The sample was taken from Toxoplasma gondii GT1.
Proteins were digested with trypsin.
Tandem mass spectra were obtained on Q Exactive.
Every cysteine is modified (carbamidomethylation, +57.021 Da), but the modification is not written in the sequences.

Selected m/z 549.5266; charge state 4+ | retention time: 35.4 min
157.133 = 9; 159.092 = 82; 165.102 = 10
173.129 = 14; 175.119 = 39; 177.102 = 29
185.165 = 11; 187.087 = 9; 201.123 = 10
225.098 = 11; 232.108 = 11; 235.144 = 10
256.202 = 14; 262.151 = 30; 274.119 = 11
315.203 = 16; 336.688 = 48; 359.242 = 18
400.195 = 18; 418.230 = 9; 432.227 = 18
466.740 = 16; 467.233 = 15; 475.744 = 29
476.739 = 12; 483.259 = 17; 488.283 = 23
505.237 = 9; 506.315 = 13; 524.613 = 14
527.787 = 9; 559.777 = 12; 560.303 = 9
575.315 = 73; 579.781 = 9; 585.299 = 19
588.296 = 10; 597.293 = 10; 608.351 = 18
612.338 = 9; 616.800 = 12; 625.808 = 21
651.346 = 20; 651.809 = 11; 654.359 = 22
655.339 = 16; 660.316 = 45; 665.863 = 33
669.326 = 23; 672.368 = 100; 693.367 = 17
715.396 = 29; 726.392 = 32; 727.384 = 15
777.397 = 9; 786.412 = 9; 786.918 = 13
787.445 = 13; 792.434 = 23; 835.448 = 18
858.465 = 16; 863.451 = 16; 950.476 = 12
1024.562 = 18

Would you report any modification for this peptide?
Modifications to report: none.

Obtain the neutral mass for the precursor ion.
2194.077 Da, which is the difference m/z − 1.00728 multiplied by 4.

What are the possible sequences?
RGADIVNHSWGGSWPSEALR (firm)

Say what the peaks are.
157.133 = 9 ?; 159.092 = 82 W immonium; 165.102 = 10 ?
173.129 = 14 ?; 175.119 = 39 y1; 177.102 = 29 ?
185.165 = 11 ?; 187.087 = 9 ?; 201.123 = 10 ?
225.098 = 11 internal HS; 232.108 = 11 ?; 235.144 = 10 ?
256.202 = 14 ?; 262.151 = 30 ?; 274.119 = 11 internal SW
315.203 = 16 ?; 336.688 = 48 y6 2+; 359.242 = 18 y3
400.195 = 18 b4; 418.230 = 9 ?; 432.227 = 18 b8 2+
466.740 = 16 b9-H2O 2+; 467.233 = 15 b9-NH3 2+; 475.744 = 29 b9 2+
476.739 = 12 ?; 483.259 = 17 ?; 488.283 = 23 y4
505.237 = 9 ?; 506.315 = 13 ?; 524.613 = 14 ?
527.787 = 9 ?; 559.777 = 12 b10-H2O 2+; 560.303 = 9 ?
575.315 = 73 y5; 579.781 = 9 ?; 585.299 = 19 ?
588.296 = 10 b11-H2O 2+; 597.293 = 10 b11 2+; 608.351 = 18 ?
612.338 = 9 ?; 616.800 = 12 b12-H2O 2+; 625.808 = 21 b12 2+
651.346 = 20 ?; 651.809 = 11 ?; 654.359 = 22 y6-H2O
655.339 = 16 y6-NH3; 660.316 = 45 b13-H2O 2+; 665.863 = 33 ?
669.326 = 23 b13 2+; 672.368 = 100 y6; 693.367 = 17 ?
715.396 = 29 ?; 726.392 = 32 b7; 727.384 = 15 ?
777.397 = 9 ?; 786.412 = 9 ?; 786.918 = 13 ?
787.445 = 13 ?; 792.434 = 23 ?; 835.448 = 18 ?
858.465 = 16 ?; 863.451 = 16 b8; 950.476 = 12 b9
1024.562 = 18 ?

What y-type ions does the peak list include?
y1, y3, y4, y5 and y6.

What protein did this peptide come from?
subtilisin (TGGT1_204050, S7UVC6), residues 369 to 388.

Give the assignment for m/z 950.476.
Identity of m/z 950.476: b9 - the first 9 residues (RGADIVNHS), charge 1+.

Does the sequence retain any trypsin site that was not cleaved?
Yes: after R1 (1 in all).